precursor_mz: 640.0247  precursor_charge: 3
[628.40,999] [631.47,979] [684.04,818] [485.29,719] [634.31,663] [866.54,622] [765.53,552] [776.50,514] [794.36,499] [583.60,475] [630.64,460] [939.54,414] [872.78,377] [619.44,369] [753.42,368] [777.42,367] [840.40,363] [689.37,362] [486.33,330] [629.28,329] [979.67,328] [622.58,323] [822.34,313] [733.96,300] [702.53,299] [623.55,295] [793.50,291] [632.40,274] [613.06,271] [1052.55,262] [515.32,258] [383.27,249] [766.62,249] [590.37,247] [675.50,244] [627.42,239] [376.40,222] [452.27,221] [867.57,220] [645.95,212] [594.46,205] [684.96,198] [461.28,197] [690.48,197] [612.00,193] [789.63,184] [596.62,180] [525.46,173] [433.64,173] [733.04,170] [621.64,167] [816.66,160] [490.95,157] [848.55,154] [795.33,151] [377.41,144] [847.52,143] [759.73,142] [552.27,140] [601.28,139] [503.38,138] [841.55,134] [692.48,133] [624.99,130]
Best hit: [+229.1629]-SSYADSVLTHLNLLR, 99%
Matched intensity: 38%
Cleavages seen: 9 of 14
Protein: Ectoderm-neural cortex protein 1 (ENC1, O14682)
Residues: 26-40
Organism: Homo sapiens
Observed mass: 1917.052 Da
Order not shown by the fragments: S1-D5
Explained peaks: {"y5": 628.40, "precursor-H2O+++": 634.31, "y7": 866.54, "y6": 765.53, "y10++": 583.60, "b7": 939.54, "b14++": 872.78, "b5": 753.42, "b6": 840.40, "y5 13C": 629.28, "y8": 979.67, "b11++": 702.53, "b8": 1052.55, "y4": 515.32, "y6 13C": 766.62, "y7 13C": 867.57, "b10++": 645.95, "b7-H2O++": 461.28, "b12++": 759.73, "b6 13C": 841.55}

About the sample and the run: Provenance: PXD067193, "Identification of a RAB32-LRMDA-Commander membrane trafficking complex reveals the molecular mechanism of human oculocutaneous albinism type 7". organism=Homo sapiens. Conditions of this sample: material: GFP-trap pulldown from cultured cells; treatment: GFP-trap pull-down; method: TMT 10plex, high-pH fractionated, SPS-MS3, Proteome Discoverer result file. Proteolysis was carried out with trypsin. These are CID spectra. The fragment scans are low resolution (about ±0.5 m/z).